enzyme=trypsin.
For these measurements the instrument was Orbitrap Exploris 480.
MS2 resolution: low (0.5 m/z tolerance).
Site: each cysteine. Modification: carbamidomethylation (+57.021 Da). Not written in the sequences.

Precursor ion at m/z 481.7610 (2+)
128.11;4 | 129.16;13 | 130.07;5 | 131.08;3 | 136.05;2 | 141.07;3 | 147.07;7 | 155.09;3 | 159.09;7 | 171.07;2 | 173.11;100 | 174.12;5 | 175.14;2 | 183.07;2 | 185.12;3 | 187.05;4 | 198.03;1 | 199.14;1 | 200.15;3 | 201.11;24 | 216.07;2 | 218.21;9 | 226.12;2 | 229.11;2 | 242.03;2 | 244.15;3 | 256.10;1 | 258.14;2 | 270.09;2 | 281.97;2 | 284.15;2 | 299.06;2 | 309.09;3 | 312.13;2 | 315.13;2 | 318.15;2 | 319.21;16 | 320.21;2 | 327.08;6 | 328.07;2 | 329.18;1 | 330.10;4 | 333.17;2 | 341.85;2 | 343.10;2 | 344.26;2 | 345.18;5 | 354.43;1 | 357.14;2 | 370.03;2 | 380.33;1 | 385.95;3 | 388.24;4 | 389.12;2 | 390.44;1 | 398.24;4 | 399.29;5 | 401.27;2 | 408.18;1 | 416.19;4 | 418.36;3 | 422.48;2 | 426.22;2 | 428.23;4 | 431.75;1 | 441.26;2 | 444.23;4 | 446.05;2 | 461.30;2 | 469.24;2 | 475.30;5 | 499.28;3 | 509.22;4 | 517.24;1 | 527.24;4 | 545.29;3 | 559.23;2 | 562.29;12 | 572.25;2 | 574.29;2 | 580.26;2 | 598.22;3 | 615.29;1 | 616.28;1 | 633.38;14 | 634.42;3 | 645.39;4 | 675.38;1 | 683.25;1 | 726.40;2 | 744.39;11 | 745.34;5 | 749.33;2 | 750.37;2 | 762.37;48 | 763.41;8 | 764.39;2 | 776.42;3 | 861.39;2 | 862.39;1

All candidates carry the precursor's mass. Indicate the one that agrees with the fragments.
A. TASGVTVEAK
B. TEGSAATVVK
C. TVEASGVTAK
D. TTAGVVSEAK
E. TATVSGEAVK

Candidate C. Totals of matched b and y ions: 9 for A, 6 for B, 15 for C, 7 for D and 6 for E.

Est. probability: 99%
Fragment matches:
  129.16 y1-H2O
  147.07 y1
  173.11 a2
  200.15 y2-H2O
  201.11 b2
  218.21 y2
  319.21 y3
  330.10 b3
  418.36 y4
  475.30 y5
  527.24 b6-H2O
  562.29 y6
  633.38 y7
  634.42 y7 13C
  744.39 y8-H2O
  762.37 y8
  763.41 y8 13C